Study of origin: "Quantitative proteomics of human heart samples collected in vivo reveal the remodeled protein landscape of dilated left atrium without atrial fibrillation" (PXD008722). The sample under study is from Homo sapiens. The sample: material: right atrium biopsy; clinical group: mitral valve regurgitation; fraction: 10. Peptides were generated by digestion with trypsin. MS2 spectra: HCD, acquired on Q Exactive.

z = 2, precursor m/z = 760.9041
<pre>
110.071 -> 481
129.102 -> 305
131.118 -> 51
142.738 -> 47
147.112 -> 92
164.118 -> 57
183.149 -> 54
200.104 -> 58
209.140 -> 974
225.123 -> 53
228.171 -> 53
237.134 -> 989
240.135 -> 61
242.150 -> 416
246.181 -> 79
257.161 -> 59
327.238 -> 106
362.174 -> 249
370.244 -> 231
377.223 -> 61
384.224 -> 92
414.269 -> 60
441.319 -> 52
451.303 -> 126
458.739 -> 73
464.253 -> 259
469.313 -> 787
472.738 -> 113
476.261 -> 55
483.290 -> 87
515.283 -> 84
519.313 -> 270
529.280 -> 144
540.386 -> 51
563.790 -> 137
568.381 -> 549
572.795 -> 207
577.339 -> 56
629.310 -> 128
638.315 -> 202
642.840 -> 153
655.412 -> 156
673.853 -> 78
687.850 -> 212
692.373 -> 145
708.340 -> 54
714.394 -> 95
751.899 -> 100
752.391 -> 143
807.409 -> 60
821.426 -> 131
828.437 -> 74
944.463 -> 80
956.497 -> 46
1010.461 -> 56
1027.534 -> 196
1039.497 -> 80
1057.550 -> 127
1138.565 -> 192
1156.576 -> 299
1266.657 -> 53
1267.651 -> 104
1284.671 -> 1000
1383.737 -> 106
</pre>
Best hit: HVKEAQNHISMVK
Assignment confidence: very strong, 99%
Close rivals: nothing close
Modified residues: none
Monoisotopic mass: 1519.7929 Da
Share of listed intensity explained: 65%
Bonds covered: 12 of 12
Protein match: Nebulette (NEBL, O76041)
Measured neutral mass: 1519.794 Da
Peak assignments: 147.112 = y1 | 246.181 = y2 | 377.223 = y3 | 464.253 = y4 | 577.339 = y5 | 714.394 = y6 | 828.437 = y7 | 956.497 = y8 | 1027.534 = y9 | 1156.576 = y10 | 1284.671 = y11 | 642.840 = y11++ | 1383.737 = y12 | 692.373 = y12++ | 237.134 = b2 | 807.409 = b7 | 944.463 = b8 | 472.738 = b8++ | 1057.550 = b9 | 529.280 = b9++ | 572.795 = b10++ | 638.315 = b11++ | 687.850 = b12++ | 129.102 = y1-H2O | 228.171 = y2-H2O | 1138.565 = y10-H2O | 1266.657 = y11-H2O | 1267.651 = y11-NH3 | 476.261 = b4-H2O | 563.790 = b10-H2O++ | 629.310 = b11-H2O++ | 209.140 = a2 | 751.899 = precursor-H2O++ | 752.391 = precursor-NH3++ | 200.104 = internal AQ | 110.071 = imm H